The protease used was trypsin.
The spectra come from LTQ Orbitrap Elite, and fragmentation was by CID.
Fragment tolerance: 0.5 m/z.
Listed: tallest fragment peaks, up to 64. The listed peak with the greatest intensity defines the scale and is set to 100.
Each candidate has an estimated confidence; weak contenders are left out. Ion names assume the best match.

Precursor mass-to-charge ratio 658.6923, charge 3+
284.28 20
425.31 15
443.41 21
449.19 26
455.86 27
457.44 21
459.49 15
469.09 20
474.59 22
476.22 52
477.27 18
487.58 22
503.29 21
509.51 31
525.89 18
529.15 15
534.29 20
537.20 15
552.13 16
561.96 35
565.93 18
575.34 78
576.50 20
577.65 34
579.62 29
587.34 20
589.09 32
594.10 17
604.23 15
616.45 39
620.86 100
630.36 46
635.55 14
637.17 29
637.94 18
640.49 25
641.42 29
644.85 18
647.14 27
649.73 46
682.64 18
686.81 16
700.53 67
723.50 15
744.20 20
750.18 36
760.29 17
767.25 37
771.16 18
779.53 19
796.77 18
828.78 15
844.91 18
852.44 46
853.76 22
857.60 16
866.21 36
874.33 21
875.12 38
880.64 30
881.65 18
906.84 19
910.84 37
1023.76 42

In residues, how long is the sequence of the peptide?
It contains 17 residues.

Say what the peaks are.
443.41 [b_4], 455.86 [b_8(2+)], 476.22 [y_4], 477.27 [y_4 isotope], 503.29 [b_9-18(2+)], 561.96 [b_10(2+)], 575.34 [y_5], 576.50 [y_5 isotope], 700.53 [b_12(2+)], 750.18 [b_13(2+)], 852.44 [y_7]

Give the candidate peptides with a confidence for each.
LLSEPQELLVNYVSDVR
Confidence: very strong